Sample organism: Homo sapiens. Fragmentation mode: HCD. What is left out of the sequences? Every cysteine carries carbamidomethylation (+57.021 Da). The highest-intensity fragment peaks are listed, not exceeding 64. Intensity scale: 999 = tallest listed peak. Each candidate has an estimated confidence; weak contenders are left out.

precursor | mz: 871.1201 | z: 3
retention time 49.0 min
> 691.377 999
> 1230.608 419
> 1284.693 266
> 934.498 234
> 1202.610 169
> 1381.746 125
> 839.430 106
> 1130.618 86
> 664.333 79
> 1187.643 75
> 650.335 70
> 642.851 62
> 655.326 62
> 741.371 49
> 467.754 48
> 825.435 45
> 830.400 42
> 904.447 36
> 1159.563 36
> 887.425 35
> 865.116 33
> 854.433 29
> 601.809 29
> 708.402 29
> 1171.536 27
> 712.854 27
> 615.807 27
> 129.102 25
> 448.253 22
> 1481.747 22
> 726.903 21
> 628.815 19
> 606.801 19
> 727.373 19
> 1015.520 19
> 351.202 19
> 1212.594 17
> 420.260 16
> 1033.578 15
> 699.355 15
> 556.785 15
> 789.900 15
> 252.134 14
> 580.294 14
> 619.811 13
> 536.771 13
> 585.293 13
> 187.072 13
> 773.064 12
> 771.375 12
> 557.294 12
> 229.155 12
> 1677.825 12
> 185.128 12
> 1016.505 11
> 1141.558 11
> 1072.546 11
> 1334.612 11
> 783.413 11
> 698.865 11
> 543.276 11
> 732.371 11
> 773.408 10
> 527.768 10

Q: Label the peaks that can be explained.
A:
708.402,y6
934.498,y8
467.754,y8^2
1033.578,y9
1130.618,y10
1187.643,y11
1284.693,y12
642.851,y12^2
1381.746,y13
691.377,y13^2
726.903,y14^2
187.072,b2
830.400,b8
887.425,b9
1015.520,b10
1072.546,b11
536.771,b11^2
1159.563,b12
580.294,b12^2
1230.608,b13
615.807,b13^2
664.333,b14^2
712.854,b15^2
1481.747,b16
741.371,b16^2
789.900,b17^2
839.430,b18^2
557.294,y10-NH3^2
527.768,b11-H2O^2
1141.558,b12-H2O
1212.594,b13-H2O
606.801,b13-H2O^2
655.326,b14-H2O^2
732.371,b16-H2O^2
1202.610,a13
865.116,precursor-H2O^3
252.134,PPG internal
351.202,PGPV internal
448.253,PPGPV internal

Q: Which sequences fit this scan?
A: (ac)-SGESARSLGKGSAPPGPVPEGSIRIY
Assignment confidence: near certain
Other contenders: none in contention

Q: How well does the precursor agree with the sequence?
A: The error is -0.7 ppm, given a calculated m/z of 871.1207.

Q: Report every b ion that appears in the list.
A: b2, b8, b9, b10, b11, b12, b13, b14, b15, b16, b17 and b18.